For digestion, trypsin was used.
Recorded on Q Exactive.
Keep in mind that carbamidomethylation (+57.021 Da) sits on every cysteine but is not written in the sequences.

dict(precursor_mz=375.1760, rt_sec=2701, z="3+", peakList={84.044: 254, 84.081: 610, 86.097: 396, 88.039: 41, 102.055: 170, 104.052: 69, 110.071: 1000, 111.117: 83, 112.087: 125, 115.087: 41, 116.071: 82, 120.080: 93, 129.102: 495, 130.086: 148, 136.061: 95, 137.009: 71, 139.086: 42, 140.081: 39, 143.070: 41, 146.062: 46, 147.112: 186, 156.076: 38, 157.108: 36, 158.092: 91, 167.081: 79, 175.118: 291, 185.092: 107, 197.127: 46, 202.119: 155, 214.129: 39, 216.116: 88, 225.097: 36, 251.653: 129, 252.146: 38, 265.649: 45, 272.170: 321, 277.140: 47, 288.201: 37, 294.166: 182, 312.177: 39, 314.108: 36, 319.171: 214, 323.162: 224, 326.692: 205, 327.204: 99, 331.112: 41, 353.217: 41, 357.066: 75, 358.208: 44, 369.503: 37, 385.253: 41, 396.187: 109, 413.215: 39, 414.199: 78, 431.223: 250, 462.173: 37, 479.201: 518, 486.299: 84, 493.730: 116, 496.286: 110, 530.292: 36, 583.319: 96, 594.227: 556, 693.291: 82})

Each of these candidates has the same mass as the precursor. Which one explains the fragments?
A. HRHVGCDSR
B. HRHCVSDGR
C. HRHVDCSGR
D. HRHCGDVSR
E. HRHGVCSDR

C, which is HRHVDCSGR.

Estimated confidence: very strong, 99%
Peaks accounted for: immonium D = 88.039; immonium H = 110.071; immonium R-NH3 = 112.087; y1-H2O = 157.108; y1-NH3 = 158.092; y1 = 175.118; y2-H2O = 214.129; b3++ = 216.116; b4++ = 265.649; b2-NH3 = 277.140; b2 = 294.166; y3 = 319.171; b5++ = 323.162; prec-NH3+++ = 369.503; b3-H2O = 413.215; b3-NH3 = 414.199; b3 = 431.223; y4-NH3 = 462.173; y4 = 479.201; y8++ = 493.730; b4 = 530.292; y5 = 594.227; y6 = 693.291